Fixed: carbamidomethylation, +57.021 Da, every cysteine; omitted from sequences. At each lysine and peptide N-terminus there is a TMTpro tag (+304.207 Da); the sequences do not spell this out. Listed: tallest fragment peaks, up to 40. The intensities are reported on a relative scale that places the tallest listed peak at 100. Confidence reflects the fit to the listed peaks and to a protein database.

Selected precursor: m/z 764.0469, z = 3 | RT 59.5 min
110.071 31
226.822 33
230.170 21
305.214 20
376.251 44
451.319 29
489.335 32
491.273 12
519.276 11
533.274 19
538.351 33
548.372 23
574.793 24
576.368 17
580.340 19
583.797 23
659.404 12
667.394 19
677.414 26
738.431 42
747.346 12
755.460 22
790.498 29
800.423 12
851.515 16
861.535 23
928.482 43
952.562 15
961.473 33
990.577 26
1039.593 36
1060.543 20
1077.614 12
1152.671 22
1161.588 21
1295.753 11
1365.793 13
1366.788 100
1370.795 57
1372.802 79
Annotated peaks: 580.340 b2+ | 800.423 b4+ | 928.482 b5+ | 533.274 b6++ | 583.797 b7++ | 747.346 y7-CH4SO+ | 961.473 y9-CH4SO+ | 1060.543 y10-CH4SO+ | 1161.588 y11-CH4SO+ | 574.793 b7-H2O++ | 110.071 imm(H) | 305.214 tag ion
First choice: FQYGQHTVTLETGMM(+15.99)AR (prob. 50%) / FQYGQHTVTLETGM(+15.99)MAR (prob. 40%)
The site of the modification is ambiguous.
Measured neutral mass: 2289.119 Da
Probably co-isolated: AISTIAESK, 2+, precursor 764.46. Ions: 451.319 y1+ | 489.335 b2+ | 538.351 y2+ | 576.368 b3+ | 667.394 y3+ | 677.414 b4+ | 738.431 y4+ | 790.498 b5+ | 851.515 y5+ | 861.535 b6+ | 952.562 y6+ | 990.577 b7+ | 1039.593 y7+ | 1077.614 b8+ | 1152.671 y8+

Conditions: The enzyme used for digestion was trypsin. The mass spectrometer used for acquisition was Orbitrap Fusion Lumos.